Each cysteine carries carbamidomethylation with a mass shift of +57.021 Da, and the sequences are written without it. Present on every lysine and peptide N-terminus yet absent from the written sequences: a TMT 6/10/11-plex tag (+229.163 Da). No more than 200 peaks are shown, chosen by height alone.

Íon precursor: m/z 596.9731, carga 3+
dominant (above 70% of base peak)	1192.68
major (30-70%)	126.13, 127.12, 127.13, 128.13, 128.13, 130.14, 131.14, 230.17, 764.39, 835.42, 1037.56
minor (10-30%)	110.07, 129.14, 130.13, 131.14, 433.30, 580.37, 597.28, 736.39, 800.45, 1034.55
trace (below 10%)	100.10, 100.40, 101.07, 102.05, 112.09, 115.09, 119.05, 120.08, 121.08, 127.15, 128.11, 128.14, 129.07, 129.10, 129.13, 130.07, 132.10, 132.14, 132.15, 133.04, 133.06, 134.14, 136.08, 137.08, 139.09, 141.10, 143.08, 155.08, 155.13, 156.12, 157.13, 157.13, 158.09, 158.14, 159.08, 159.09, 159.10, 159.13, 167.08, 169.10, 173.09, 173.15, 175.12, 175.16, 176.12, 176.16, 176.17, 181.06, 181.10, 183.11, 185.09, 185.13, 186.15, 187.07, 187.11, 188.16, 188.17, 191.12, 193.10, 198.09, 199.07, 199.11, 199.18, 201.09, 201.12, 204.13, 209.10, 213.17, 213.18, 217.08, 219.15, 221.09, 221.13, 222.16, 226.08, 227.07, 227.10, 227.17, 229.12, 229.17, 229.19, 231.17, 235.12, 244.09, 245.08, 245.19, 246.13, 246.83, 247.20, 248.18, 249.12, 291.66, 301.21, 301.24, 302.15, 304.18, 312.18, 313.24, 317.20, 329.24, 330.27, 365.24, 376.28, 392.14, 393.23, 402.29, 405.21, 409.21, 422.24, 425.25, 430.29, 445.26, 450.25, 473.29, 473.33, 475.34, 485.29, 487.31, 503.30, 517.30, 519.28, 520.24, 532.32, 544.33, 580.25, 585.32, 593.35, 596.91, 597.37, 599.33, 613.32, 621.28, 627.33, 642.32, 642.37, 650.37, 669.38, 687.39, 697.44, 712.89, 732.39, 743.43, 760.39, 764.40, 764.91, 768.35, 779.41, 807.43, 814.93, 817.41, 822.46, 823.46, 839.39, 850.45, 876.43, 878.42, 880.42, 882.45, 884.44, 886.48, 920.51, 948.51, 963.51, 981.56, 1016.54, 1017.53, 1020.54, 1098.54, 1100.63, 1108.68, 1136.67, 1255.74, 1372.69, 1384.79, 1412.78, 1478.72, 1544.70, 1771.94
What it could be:
1. SIYGEKFEDEN, 85%
2. something unlisted, 15%
PTMs: only the fixed ones | Elemental formula: C74[13C]8H123N15[15N]2O27 | Calculated monoisotopic mass: 1787.8983 Da | Mass error: -0.5 ppm | Intensity explained: 45% | Termini: one end was not made by the enzyme | Stretches of unproven order: D9-E10
Identified fragments: 102.05 -> imm E | 120.08 -> imm F | 121.08 -> imm F isotope | 126.13 -> reporter ion | 127.12 -> reporter ion | 127.13 -> reporter ion | 128.13 -> reporter ion | 128.13 -> reporter ion | 128.14 -> reporter ion | 129.13 -> reporter ion | 129.14 -> reporter ion | 130.13 -> reporter ion | 130.14 -> reporter ion | 131.14 -> reporter ion | 131.14 -> reporter ion | 132.14 -> reporter ion isotope | 132.15 -> reporter ion isotope | 133.06 -> y1+ | 136.08 -> imm Y | 137.08 -> imm Y isotope | 230.17 -> tag ion | 231.17 -> tag ion isotope | 244.09 -> y2-H2O+ | 245.08 -> y2-NH3+ | 317.20 -> b1+ | 402.29 -> a2+ | 430.29 -> b2+ | 593.35 -> b3+ | 642.37 -> b7++ | 650.37 -> b4+ | 779.41 -> b5+ | 1108.68 -> a6+ | 1136.67 -> b6+ | 1384.79 -> a8+ | 1412.78 -> b8+

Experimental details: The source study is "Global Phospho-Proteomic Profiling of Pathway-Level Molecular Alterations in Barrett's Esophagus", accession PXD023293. The sample is from Homo sapiens. Recorded for this sample: material: esophageal biopsy; multiplexed: Barrett's esophagus, paired adjacent normal and non-Barrett's control biopsies. The sample was digested using trypsin. These spectra were measured on Q Exactive HF-X. Fragments with a clear isotope pattern were recalculated as singly charged ions.